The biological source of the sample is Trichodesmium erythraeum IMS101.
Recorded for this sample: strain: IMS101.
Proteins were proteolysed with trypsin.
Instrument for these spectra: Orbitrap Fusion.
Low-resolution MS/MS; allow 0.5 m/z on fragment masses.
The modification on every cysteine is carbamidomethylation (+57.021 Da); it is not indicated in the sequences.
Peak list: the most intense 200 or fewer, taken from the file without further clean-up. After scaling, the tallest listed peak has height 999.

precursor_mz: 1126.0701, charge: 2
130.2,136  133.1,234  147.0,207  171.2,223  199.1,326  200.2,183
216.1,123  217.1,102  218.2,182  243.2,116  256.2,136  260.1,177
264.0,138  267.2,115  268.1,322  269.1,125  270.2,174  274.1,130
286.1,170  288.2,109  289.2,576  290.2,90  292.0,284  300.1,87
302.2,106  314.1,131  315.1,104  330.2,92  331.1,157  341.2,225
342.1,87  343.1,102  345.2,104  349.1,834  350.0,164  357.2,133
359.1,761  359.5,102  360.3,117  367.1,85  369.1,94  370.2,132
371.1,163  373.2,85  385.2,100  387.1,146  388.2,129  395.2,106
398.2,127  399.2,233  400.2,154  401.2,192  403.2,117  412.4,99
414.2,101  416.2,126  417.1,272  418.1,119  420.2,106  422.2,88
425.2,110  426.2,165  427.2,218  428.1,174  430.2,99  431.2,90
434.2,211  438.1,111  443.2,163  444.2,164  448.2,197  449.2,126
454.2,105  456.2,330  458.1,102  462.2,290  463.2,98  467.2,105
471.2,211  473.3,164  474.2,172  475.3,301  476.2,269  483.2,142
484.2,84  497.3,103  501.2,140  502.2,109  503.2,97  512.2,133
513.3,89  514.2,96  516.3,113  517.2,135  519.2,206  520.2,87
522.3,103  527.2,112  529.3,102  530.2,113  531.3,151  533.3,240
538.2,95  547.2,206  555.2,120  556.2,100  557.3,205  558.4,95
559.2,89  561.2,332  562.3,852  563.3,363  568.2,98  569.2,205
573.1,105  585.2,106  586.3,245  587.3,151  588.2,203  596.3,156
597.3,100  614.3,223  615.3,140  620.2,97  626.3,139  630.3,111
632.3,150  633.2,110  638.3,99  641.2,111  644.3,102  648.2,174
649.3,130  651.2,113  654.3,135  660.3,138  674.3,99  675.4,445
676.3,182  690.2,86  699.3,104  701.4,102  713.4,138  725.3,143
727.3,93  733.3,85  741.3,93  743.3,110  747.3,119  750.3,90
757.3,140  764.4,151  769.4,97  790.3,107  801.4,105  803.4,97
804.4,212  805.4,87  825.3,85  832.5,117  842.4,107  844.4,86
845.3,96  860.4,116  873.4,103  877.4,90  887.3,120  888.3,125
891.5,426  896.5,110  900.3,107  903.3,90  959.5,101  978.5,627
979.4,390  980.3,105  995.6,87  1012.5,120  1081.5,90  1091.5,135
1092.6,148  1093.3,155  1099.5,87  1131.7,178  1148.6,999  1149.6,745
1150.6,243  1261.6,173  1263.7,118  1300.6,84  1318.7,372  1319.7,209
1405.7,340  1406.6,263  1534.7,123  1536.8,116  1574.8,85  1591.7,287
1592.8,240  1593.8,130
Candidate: VVCMGLGESGIGISSEISSVAAK
Estimated confidence: 99%
Molecular formula: C94H163N25O34S2
Monoisotopic mass: 2250.1236 Da
Precursor error: +0.9 ppm
Intensity explained: 34%
Bonds covered: 17 of 22
Protein: 4-hydroxybenzoate brominase (decarboxylating) (Tery_3826, Q10Y04)
Position in protein: 171-193
Protein's organism: Trichodesmium erythraeum
Measured neutral mass: 2250.126 Da
Residues the ladder does not order: M4-G5, G7-E8, G12-I13, S19-V20
Matched peaks: 147.0 y(1) | 171.2 a(2) | 199.1 b(2) | 218.2 y(2) | 289.2 y(3) | 331.1 a(3) | 341.2 b(3)-18 | 359.1 b(3) | 370.2 y(4)-18 | 462.2 a(4) | 475.3 y(5) | 519.2 a(5) | 529.3 b(5)-18 | 547.2 b(5) | 562.3 y(6) | 563.3 y(6) iso1 | 632.3 a(6) | 660.3 b(6) | 675.4 y(7) | 676.3 y(7) iso1 | 804.4 y(8) | 805.4 y(8) iso1 | 873.4 y(9)-18 | 891.5 y(9) | 978.5 y(10) | 979.4 y(10) iso1 | 1148.6 y(12) | 1149.6 y(12) iso1 | 1261.6 y(13) | 1318.7 y(14) | 1319.7 y(14) iso1 | 1405.7 y(15) | 1406.6 y(15) iso1 | 1591.7 y(17) | 1592.8 y(17) iso1